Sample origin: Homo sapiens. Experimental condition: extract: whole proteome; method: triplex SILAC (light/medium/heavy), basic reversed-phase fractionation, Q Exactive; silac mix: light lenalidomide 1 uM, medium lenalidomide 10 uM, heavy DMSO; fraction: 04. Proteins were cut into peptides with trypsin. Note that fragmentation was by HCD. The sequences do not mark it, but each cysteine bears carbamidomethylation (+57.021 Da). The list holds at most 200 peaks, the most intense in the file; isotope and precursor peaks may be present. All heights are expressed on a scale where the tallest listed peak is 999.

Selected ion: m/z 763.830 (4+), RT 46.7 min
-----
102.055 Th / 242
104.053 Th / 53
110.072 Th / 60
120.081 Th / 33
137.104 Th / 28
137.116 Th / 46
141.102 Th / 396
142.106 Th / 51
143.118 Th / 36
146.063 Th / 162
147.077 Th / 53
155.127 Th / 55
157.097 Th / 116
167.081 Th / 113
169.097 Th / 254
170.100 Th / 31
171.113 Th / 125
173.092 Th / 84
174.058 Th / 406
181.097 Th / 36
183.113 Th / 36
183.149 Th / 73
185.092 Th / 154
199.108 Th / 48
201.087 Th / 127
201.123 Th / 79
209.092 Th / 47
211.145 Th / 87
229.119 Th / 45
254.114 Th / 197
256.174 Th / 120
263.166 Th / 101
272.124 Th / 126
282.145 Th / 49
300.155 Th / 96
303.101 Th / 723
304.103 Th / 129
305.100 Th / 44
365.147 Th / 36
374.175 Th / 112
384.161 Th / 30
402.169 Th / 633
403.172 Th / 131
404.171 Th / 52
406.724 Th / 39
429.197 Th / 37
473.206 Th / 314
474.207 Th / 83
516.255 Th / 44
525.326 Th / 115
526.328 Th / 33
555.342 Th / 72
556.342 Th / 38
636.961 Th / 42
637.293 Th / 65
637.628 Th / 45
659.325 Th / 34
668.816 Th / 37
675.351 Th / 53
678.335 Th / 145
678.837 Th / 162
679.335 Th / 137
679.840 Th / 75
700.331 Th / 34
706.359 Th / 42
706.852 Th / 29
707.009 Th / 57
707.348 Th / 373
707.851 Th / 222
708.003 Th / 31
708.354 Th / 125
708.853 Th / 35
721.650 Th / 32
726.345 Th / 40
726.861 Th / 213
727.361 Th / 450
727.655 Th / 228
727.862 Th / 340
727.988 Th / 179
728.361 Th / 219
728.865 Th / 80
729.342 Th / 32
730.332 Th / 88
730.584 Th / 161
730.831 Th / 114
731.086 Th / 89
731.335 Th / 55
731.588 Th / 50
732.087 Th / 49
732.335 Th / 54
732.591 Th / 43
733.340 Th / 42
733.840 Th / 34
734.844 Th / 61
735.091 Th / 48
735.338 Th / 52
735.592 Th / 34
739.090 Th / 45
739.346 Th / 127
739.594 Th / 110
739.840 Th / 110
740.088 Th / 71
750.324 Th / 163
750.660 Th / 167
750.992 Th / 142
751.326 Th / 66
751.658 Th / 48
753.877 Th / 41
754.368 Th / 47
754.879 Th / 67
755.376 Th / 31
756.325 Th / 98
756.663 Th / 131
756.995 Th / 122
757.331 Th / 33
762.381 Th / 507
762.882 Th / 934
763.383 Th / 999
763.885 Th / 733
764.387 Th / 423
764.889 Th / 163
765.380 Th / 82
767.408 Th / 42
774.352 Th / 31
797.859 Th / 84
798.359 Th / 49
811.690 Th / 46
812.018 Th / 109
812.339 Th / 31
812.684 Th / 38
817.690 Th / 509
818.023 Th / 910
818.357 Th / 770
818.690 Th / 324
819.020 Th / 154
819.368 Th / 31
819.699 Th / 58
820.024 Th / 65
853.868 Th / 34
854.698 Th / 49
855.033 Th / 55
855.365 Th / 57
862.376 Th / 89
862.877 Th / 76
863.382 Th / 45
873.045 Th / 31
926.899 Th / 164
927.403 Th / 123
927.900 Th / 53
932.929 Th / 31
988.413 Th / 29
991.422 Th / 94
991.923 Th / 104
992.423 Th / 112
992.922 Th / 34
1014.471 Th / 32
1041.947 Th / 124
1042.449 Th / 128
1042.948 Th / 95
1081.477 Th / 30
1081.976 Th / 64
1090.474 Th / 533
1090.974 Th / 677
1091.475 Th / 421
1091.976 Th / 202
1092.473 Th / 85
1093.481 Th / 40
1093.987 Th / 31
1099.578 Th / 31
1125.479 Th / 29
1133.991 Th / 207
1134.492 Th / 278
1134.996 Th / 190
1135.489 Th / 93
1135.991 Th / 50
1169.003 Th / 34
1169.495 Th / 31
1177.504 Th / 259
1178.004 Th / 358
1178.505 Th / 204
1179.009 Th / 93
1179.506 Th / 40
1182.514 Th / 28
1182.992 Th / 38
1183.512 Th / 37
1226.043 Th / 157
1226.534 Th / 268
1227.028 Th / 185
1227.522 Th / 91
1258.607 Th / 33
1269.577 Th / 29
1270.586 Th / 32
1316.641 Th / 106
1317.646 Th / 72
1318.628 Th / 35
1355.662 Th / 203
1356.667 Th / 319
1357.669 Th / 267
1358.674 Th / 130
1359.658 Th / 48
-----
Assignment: (ac)-MEVAEPSSPTEEEEEEEEHSAEPRPR (almost certain)
Mods: acetylation on the N-terminus | Chemical formula: C124H190N34O54S | Theoretical neutral mass: 3051.2887 Da | Matched intensity: 43% | Cleavages seen: 16 of 25 | Protein: BRISC and BRCA1-A complex member 1 (BABAM1, Q9NWV8) | Residues whose order the peaks leave open: E16-H19, S20-E22, P23-R26
Annotated peaks: 818.023 [y_21 3+ isotope]; 818.357 [y_21 3+ 2nd isotope]; 303.101 [b_2]; 1090.974 [y_18 2+ isotope]; 402.169 [b_3]; 1090.474 [y_18 2+]; 817.690 [y_21 3+]; 1091.475 [y_18 2+ 2nd isotope]; 174.058 [b_1]; 1178.004 [y_20 2+ isotope]; 818.690 [y_21 3+ 3rd isotope]; 473.206 [b_4]; 1134.492 [y_19 2+ isotope]; 1177.504 [y_20 2+]; 102.055 [imm. E]; 1133.991 [y_19 2+]; 1178.505 [y_20 2+ 2nd isotope]; 1091.976 [y_18 2+ 3rd isotope]; 254.114 [internal PSS-H2O]; 1134.996 [y_19 2+ 2nd isotope]; 926.899 [y_15 2+]; 146.063 [a_1]; 403.172 [b_3 isotope]; 756.663 [y_19 3+ isotope]; 304.103 [b_2 isotope]; 1042.449 [y_17 2+ isotope]; 272.124 [internal PSS]; 1041.947 [y_17 2+]; 927.403 [y_15 2+ isotope]; 756.995 [y_19 3+ 2nd isotope]; 525.326 [y_4]; 374.175 [a_3]; 992.423 [y_16 2+ 2nd isotope]; 991.923 [y_16 2+ isotope]; 263.166 [y_4 2+]; 756.325 [y_19 3+]; 300.155 [internal EVA]; 1042.948 [y_17 2+ 2nd isotope]; 991.422 [y_16 2+]; 1179.009 [y_20 2+ 3rd isotope]; 1135.489 [y_19 2+ 3rd isotope]; 862.376 [y_14 2+]; 797.859 [y_13 2+]; 474.207 [b_4 isotope]; 862.877 [y_14 2+ isotope]; 1081.976 [y_18-H2O 2+ isotope]; 110.072 [imm. H]; 104.053 [imm. M]; 927.900 [y_15 2+ 2nd isotope]; 798.359 [y_13 2+ isotope]; 282.145 [internal EVA-H2O]; 863.382 [y_14 2+ 2nd isotope]; 406.724 [y_7 2+]; 429.197 [internal EVAE]; 668.816 [y_11 2+]; 992.922 [y_16 2+ 3rd isotope]; 853.868 [y_14-NH3 2+]; 757.331 [y_19 3+ 3rd isotope]; 526.328 [y_4 isotope]; 384.161 [b_3-H2O]; 1081.477 [y_18-H2O 2+]; 1125.479 [y_19-NH3 2+]